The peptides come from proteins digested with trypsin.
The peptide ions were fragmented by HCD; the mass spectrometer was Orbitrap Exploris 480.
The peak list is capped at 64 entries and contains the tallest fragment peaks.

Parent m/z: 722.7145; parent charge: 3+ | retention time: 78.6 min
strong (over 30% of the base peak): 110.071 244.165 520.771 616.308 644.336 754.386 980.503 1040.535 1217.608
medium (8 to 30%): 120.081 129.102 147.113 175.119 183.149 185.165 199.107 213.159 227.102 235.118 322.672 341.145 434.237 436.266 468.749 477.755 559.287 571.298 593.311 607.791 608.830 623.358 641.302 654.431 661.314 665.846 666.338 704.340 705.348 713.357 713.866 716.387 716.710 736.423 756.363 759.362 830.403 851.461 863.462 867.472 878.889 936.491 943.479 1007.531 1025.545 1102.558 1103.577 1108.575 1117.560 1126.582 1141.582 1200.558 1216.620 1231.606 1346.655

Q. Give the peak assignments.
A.
147.113: y1 +K
644.336: y5
322.672: y5^2+
759.362: y6 +D
830.403: y7 +A
943.479: y8 +I
1040.535: y9 +P
520.771: y9^2+
1141.582: y10 +T
571.298: y10^2+
235.118: b2 +HP
641.302: b6
754.386: b7 +L
867.472: b8 +L
434.237: b8^2+
477.755: b9^2+ +S
1025.545: b10 +A
1126.582: b11 +T
129.102: y1-H2O
936.491: b9-H2O
468.749: b9-H2O^2+
1007.531: b10-H2O
1108.575: b11-H2O
716.710: precursor-H2O^3+
199.107: int(TP)
110.071: imm. H

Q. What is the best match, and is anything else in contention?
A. HPYTAALLSATPIADPDREK - confident

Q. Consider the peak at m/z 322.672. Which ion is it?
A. That peak, m/z 322.672, is y5^2+: the last 5 residues (PDREK), charge 2+.

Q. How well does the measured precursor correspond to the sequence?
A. The calculated m/z is 722.7112, so the error is +4.6 ppm.